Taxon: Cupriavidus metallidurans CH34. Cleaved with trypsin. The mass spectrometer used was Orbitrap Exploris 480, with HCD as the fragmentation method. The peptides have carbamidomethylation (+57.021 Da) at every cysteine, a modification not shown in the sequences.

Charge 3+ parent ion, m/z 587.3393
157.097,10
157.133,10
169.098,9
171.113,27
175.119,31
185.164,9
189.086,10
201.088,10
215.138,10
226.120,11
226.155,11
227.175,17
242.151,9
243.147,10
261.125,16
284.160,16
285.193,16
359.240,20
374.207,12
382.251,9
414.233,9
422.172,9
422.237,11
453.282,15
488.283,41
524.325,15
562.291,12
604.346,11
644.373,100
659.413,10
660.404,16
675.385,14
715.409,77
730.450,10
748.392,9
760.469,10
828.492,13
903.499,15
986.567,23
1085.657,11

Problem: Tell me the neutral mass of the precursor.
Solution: First m/z − 1.00728, then × 3: 1758.996 Da.

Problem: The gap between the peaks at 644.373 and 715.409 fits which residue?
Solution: A difference of 71.036 is observed; it matches alanine (A), residue mass 71.037.

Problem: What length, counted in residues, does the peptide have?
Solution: Residues: 17.

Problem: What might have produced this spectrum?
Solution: {"STLLM[Oxidation]LVSALAGVEAIR": "very strong, 99%"}

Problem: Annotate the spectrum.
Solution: int(GV) at 157.097, y1+ at 175.119, b2+ at 189.086, int(EA) at 201.088, int(TL) at 215.138, int(LL) at 227.175, int(LAG) at 242.151, int(LM[Oxidation]) at 261.125, b3-H2O+ at 284.160, y3+ at 359.240, y4+ at 488.283, b5+ at 562.291, y6+ at 644.373, y7+ at 715.409, y8+ at 828.492, y10+ at 986.567

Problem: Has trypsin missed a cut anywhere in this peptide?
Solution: No site was missed.

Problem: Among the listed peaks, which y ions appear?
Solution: y1, y3, y4, y6, y7, y8 and y10.